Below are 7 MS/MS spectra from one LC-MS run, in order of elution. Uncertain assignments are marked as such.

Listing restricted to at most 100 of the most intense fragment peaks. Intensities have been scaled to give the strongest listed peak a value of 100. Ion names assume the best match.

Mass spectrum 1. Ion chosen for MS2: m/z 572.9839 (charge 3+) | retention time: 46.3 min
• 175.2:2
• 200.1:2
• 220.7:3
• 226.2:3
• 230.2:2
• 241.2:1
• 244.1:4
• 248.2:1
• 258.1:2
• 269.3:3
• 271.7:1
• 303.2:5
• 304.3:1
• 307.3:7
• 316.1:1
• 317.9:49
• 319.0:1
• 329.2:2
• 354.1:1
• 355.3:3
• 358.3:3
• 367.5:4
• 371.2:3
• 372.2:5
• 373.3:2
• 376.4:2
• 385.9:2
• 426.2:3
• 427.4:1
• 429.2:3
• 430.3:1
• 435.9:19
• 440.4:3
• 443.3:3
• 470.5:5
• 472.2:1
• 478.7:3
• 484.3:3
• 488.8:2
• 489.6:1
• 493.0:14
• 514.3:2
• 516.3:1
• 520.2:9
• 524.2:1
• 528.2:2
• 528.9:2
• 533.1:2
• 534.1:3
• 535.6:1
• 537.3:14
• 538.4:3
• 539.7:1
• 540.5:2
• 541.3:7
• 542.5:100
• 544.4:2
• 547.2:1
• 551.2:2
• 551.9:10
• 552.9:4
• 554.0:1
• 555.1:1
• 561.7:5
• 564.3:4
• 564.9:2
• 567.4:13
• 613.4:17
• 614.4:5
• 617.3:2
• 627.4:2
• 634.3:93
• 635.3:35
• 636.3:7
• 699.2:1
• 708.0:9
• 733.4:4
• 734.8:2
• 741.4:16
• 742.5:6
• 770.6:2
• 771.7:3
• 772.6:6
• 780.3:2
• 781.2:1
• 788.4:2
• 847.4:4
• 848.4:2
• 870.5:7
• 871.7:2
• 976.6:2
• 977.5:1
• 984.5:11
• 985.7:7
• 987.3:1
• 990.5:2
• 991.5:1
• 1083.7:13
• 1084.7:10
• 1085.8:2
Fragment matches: 303.2 y2+ | 537.3 y4+ | 634.3 y5+ | 317.9 y5++ | 733.4 y6+ | 367.5 y6++ | 847.4 y7+ | 358.3 b1+ | 429.2 b2+ | 613.4 b4+ | 741.4 b5+ | 870.5 b6+ | 435.9 b6++ | 984.5 b7+ | 493.0 b7++ | 1083.7 b8+ | 542.5 b8++ | 708.0 b11++ | 514.3 a3+ | 567.4 precursor-H2O+++ | 538.4 y4+ 13C | 614.4 b4+ 13C | 635.3 y5+ 13C | 742.5 b5+ 13C | 848.4 y7+ 13C | 985.7 b7+ 13C | 1084.7 b8+ 13C
Hits:
#1 (+229.16)-QALAQENVPPHQR - 99%
Matched intensity: 72%
Organism: Paratrimastix pyriformis

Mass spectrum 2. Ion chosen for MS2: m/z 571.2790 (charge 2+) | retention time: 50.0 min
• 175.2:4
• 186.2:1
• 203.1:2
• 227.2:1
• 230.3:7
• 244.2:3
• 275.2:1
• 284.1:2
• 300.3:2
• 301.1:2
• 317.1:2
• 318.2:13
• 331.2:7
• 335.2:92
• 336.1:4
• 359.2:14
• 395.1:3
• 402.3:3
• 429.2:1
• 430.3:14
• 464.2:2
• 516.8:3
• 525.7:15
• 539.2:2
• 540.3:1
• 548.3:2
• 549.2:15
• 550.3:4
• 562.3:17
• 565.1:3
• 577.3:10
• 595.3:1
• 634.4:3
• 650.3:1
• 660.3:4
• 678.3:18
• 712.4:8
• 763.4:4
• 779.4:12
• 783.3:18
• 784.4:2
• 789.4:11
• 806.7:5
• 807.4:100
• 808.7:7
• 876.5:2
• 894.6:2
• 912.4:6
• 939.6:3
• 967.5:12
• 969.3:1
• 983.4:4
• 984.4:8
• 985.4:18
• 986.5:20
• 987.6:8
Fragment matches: 175.2 y1+ | 335.2 y2+ | 464.2 y3+ | 565.1 y4+ | 712.4 y5+ | 783.3 y6+ | 359.2 b1+ | 430.3 b2+ | 577.3 b3+ | 678.3 b4+ | 807.4 b5+ | 967.5 b6+ | 318.2 y2-NH3+ | 548.3 y4-NH3+ | 660.3 b4-H2O+ | 789.4 b5-H2O+ | 331.2 a1+ | 402.3 a2+ | 549.2 a3+ | 779.4 a5+ | 562.3 precursor-H2O++ | 784.4 y6+ 13C
Hits:
#1 (+229.16)-EAFTEC(+57.02)R - 99%
Matched intensity: 71%
Organism: Paratrimastix pyriformis

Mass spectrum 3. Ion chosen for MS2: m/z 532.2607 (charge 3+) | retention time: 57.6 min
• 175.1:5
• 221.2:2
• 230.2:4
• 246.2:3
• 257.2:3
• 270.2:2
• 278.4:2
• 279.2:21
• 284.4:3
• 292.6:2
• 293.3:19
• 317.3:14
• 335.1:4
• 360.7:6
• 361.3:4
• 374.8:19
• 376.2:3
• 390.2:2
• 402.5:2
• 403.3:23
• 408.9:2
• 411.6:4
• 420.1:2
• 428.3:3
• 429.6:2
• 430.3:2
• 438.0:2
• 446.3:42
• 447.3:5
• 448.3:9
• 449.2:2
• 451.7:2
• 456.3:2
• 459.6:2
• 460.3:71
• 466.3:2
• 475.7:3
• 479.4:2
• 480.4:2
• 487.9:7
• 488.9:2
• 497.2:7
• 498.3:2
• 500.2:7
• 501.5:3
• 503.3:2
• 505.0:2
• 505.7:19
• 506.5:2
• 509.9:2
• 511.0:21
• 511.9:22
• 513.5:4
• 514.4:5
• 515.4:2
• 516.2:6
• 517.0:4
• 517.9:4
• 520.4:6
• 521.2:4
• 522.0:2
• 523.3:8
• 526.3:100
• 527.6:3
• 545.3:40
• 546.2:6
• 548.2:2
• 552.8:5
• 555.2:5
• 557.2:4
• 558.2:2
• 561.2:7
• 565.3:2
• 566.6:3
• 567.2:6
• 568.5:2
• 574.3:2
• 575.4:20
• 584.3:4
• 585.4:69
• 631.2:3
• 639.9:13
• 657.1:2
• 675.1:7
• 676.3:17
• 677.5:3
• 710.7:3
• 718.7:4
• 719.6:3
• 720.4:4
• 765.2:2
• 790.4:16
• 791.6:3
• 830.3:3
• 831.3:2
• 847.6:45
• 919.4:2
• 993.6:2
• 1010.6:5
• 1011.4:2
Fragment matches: 175.1 y1+ | 246.2 y2+ | 317.3 y3+ | 446.3 y4+ | 545.3 y5+ | 676.3 y6+ | 790.4 y7+ | 847.6 y8+ | 1010.6 y9+ | 505.7 y9++ | 361.3 b1+ | 448.3 b2+ | 585.4 b3+ | 293.3 b3++ | 374.8 b4++ | 403.3 b5++ | 460.3 b6++ | 575.4 b8++ | 639.9 b9++ | 428.3 y4-H2O+ | 430.3 b2-H2O+ | 447.3 y4+ 13C | 449.2 b2+ 13C | 546.2 y5+ 13C | 677.5 y6+ 13C | 791.6 y7+ 13C
Hits:
#1 (+229.16)-MSHYGNMVEAAR - 99%
Matched intensity: 55%

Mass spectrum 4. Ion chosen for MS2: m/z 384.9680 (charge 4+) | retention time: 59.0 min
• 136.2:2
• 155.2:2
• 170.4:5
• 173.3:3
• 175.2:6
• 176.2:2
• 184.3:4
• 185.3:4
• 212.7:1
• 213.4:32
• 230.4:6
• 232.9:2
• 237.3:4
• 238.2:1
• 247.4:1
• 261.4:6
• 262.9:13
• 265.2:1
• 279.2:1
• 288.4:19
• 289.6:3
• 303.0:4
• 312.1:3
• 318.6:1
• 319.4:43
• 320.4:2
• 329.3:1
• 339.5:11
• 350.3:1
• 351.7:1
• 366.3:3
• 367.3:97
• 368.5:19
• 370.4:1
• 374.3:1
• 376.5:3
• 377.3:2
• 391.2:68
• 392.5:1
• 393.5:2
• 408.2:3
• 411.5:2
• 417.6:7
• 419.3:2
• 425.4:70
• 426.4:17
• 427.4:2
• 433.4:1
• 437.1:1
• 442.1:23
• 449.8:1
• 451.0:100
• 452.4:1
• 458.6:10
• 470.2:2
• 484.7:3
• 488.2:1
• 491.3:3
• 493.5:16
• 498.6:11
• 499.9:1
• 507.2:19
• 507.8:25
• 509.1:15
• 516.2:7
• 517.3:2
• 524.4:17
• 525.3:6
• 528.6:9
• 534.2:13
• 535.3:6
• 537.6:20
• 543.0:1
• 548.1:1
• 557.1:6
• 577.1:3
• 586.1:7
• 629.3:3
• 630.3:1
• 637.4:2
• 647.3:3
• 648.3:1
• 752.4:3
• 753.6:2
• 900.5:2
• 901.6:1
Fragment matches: 175.2 y1+ | 288.4 y2+ | 425.4 y3+ | 524.4 y4+ | 262.9 y4++ | 637.4 y5+ | 319.4 y5++ | 458.6 y7++ | 509.1 y8++ | 537.6 y9++ | 586.1 y10++ | 391.2 y10+++ | 367.3 b1+ | 184.3 b1++ | 261.4 b3++ | 393.5 b5++ | 451.0 b6++ | 557.1 b8++ | 528.6 y9-H2O++ | 442.1 b6-H2O++ | 498.6 b7-H2O++ | 493.5 a3+ | 213.4 y5+++ or y3++ | 136.2 imm. Y | 368.5 b1+ 13C | 426.4 y3+ 13C | 525.3 y4+ 13C
Hits:
#1 (+229.16)-HPGTYDIVHIR - 99%
Matched intensity: 77%
Organism: Paratrimastix pyriformis

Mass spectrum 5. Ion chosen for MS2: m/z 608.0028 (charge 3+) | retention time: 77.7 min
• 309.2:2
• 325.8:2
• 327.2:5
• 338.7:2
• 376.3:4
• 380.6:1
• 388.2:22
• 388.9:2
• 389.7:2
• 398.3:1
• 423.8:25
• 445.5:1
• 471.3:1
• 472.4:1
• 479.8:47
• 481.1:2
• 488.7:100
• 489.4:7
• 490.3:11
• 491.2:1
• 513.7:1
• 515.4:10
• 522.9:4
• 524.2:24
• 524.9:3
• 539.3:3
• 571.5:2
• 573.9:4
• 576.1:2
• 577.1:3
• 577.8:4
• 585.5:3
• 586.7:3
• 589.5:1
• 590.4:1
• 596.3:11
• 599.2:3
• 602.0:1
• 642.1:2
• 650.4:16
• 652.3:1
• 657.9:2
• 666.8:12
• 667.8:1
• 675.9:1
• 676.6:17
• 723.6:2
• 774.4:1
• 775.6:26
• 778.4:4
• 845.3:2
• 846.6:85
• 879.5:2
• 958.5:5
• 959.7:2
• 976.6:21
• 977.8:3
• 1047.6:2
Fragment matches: 376.3 y1+ | 490.3 y2+ | 650.4 y3+ | 778.4 y4+ | 976.6 y6+ | 488.7 y6++ | 1047.6 y7+ | 524.2 y7++ | 573.9 y8++ | 676.6 b4+ | 775.6 b5+ | 388.2 b5++ | 846.6 b6+ | 423.8 b6++ | 522.9 b8++ | 666.8 b10++ | 958.5 y6-H2O+ | 479.8 y6-H2O++ | 515.4 y7-H2O++ | 491.2 y2+ 13C | 959.7 y6-H2O+ 13C
Hits:
#1 (+229.16)-SPYVVAPTQC(+57.02)NK(+229.16) - 99%
Matched intensity: 83%
Organism: Paratrimastix pyriformis

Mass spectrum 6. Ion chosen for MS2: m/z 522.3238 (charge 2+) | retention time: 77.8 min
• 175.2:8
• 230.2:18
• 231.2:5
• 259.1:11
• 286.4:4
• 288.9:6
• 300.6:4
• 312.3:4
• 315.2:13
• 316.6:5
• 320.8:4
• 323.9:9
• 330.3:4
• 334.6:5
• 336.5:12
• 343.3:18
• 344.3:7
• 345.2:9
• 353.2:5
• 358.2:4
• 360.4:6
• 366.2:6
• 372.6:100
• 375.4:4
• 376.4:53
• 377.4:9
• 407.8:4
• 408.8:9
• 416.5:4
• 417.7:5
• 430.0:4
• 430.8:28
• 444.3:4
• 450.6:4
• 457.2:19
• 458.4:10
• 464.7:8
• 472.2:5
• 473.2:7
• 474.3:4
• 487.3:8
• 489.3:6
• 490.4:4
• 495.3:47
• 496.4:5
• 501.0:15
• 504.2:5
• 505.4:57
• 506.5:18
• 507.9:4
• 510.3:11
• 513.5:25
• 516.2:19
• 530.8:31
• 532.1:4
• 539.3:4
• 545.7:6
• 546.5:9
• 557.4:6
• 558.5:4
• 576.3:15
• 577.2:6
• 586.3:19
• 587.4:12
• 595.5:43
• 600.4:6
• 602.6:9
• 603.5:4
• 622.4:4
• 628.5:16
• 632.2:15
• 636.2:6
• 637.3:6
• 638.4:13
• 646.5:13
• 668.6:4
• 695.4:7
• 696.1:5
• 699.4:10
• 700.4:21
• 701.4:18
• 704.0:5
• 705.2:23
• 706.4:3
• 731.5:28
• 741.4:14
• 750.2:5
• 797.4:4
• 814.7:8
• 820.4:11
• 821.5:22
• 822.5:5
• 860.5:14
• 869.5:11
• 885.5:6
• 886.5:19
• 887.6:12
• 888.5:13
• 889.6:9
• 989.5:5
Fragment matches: 175.2 y1+ | 345.2 y3+ | 343.3 b1+ | 699.4 b4+ | 869.5 b6+ | 315.2 a1+ | 458.4 y4+ or b2+ | 586.3 b3+ or y5+ | 513.5 precursor-H2O++
Hits:
#1 (+229.16)-LDQLLGR - 45%
#2 (+229.16)-LTLASPGR - 10%
#3 (+229.16)-LDLAQVR - 5%
#4 other - 40%
The fragments do not clearly separate these candidates.

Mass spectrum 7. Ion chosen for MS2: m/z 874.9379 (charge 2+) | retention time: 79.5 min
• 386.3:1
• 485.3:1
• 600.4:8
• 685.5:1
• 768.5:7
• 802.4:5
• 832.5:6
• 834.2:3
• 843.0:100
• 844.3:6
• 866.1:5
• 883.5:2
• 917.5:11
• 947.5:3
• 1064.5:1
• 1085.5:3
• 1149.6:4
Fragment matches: 685.5 y6+ | 832.5 y7+ | 947.5 y8+ | 1149.6 y10+ | 386.3 b2+ | 485.3 b3+ | 600.4 b4+ | 802.4 b6+ | 917.5 b7+ | 1064.5 b8+ | 866.1 precursor-H2O++
Hits:
#1 (+229.16)-GVVDSDDM(+15.99)PLNVSR - 90%
Matched intensity: 27%
Organism: Paratrimastix pyriformis

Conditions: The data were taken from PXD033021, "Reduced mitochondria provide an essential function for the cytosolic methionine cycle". Sample source (organism): Paratrimastix pyriformis. Recorded for this sample: material: cells; tmt channels: differential centrifugation subcellular fractions (LOPIT). Digest: trypsin. Note that the data were acquired on Orbitrap Fusion with CID fragmentation. The fragment scans are low resolution (about ±0.5 m/z).